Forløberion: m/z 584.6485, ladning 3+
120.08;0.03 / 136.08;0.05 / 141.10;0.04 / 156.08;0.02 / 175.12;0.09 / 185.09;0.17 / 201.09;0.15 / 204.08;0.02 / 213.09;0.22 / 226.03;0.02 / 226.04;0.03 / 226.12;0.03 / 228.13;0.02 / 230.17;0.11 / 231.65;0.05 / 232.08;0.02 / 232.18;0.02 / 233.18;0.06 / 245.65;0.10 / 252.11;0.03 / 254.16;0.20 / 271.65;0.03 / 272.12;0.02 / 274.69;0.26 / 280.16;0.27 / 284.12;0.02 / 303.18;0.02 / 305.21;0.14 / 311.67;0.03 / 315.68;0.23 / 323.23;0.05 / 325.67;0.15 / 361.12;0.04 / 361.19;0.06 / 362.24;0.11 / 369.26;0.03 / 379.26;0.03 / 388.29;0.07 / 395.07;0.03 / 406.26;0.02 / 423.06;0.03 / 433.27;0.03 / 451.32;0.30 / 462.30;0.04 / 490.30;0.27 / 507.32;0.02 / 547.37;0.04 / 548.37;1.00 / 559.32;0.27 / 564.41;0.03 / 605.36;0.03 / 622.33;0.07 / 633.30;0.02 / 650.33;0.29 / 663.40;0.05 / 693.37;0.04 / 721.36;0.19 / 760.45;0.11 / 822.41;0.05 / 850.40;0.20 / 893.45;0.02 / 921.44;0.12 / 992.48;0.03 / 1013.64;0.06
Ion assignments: 451.32 is y1 +K[TMTpro]; 548.37 is y2 +P; 274.69 is y2++; 663.40 is y3 +D; 760.45 is y4 +P; 362.24 is b1 +[TMTpro]-G; 490.30 is b2 +Q; 650.33 is b3 +C[Carbamidomethyl]; 721.36 is b4 +A; 850.40 is b5 +E; 921.44 is b6 +A; 992.48 is b7 +A; 633.30 is b3-NH3; 462.30 is a2; 622.33 is a3; 693.37 is a4; 822.41 is a5; 893.45 is a6; 185.09 is internal PD-CO; 201.09 is internal AE; 204.08 is internal C[Carbamidomethyl]A-CO; 213.09 is internal PD; 232.08 is internal C[Carbamidomethyl]A; 272.12 is internal AEA; 284.12 is internal APD; 361.12 is internal C[Carbamidomethyl]AE; 305.21 is cleaved tag
Suggested sequence: [TMTpro]-GQC[Carbamidomethyl]AEAAPDPK[TMTpro] [99%]
Mass error: +3.9 ppm; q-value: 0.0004; From protein: Integrin beta (Itgb8, A0ABK0L719); Location: 479-489; Precursor neutral mass: 1750.924 Da

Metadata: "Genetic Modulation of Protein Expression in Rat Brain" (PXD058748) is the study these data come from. Sample species: Rattus norvegicus. Conditions of this sample: material: whole brain. Proteolysis: trypsin. The measurements used Orbitrap Fusion as the mass spectrometer and HCD for fragmentation.